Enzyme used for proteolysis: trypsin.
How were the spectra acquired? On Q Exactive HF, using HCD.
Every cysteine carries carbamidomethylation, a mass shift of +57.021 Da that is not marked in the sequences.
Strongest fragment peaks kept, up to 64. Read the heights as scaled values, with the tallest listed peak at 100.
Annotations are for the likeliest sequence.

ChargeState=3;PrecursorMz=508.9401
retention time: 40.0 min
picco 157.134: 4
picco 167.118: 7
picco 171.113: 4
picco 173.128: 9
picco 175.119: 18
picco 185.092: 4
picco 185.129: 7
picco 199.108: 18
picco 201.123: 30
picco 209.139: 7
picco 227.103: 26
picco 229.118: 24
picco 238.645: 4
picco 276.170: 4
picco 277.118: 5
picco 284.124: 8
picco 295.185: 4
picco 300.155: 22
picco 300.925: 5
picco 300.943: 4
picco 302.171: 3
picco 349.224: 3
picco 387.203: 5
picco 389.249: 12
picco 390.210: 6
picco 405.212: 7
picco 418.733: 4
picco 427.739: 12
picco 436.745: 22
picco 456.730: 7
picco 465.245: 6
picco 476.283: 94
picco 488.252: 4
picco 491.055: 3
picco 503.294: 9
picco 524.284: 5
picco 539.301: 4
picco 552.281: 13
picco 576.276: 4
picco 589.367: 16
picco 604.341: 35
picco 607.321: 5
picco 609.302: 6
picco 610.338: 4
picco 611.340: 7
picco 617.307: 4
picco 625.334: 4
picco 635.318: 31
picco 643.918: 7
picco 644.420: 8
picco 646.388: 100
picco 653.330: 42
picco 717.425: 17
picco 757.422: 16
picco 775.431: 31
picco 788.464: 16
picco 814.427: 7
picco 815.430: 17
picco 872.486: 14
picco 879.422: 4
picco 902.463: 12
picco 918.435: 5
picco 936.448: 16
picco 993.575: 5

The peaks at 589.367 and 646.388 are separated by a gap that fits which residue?
The gap amounts to 57.021; the matching residue is glycine (G) at residue mass 57.021.

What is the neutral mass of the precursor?
1523.798 Da, calculated as (m/z − 1.00728) × 3.

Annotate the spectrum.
[(175.119, "y1+ +R"), (389.249, "y2+ +K[hydroxyisobutyryl]"), (476.283, "y3+ +S"), (238.645, "y3++"), (589.367, "y4+ +I"), (295.185, "y4++"), (646.388, "y5+ +G"), (775.431, "y6+ +E"), (872.486, "y7+ +P"), (436.745, "y7++"), (276.170, "b2+ +KF"), (405.212, "b3+ +E"), (552.281, "b4+ +F"), (653.330, "b5+ +T"), (879.422, "b7+ +PE"), (936.448, "b8+ +G"), (757.422, "y6-H2O+"), (427.739, "y7-H2O++"), (387.203, "b3-H2O+"), (635.318, "b5-H2O+"), (918.435, "b8-H2O+"), (524.284, "a4+"), (625.334, "a5+"), (171.113, "int. GI"), (173.128, "int. IS-CO"), (199.108, "int. TP"), (201.123, "int. IS"), (227.103, "int. PE"), (277.118, "int. FE"), (284.124, "int. PEG"), (300.155, "int. EGI"), (302.171, "int. SK[hydroxyisobutyryl]")]

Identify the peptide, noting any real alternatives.
1. KFEFTPEGISK[hydroxyisobutyryl]R (90%)

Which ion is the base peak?
m/z: 646.388 | Ion: y5+ | Description: the last 5 residues (GISKR), charge 1+